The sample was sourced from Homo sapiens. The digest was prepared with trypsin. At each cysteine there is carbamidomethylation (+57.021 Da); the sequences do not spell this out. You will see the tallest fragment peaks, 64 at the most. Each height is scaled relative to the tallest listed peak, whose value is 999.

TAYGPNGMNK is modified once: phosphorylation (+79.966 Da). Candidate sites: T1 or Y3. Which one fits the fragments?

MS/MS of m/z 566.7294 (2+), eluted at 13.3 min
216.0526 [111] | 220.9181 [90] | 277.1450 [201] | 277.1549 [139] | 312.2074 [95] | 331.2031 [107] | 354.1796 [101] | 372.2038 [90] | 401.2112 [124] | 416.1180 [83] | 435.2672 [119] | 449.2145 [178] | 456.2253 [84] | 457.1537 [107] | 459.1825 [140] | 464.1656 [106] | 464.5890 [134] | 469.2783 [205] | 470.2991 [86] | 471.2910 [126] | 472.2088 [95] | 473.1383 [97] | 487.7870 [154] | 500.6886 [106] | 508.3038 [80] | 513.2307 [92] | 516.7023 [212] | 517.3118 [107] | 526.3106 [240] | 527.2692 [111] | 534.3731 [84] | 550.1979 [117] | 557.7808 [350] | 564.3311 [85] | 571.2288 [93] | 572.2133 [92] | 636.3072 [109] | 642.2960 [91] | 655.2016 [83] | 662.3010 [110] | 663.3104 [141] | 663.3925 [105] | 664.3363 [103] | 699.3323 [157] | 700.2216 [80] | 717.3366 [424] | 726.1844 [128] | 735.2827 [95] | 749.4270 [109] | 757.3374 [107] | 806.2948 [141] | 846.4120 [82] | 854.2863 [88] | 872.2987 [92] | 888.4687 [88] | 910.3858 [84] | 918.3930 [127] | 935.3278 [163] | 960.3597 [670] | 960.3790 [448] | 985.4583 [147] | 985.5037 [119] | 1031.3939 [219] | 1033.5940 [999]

With the modification on Y3 there is a fit to y8 at 960.3597 and y9 at 1031.3939; with it on T1 there is not. site: Y3 | peptide: TAY[Phospho]GPNGMNK.

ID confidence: high
Annotation:
mz,ion
960.3597,y8
717.3366,y7
1031.3939,y9
449.2145,y4
473.1383,b4
872.2987,b8
854.2863,b8-H2O
416.1180,b3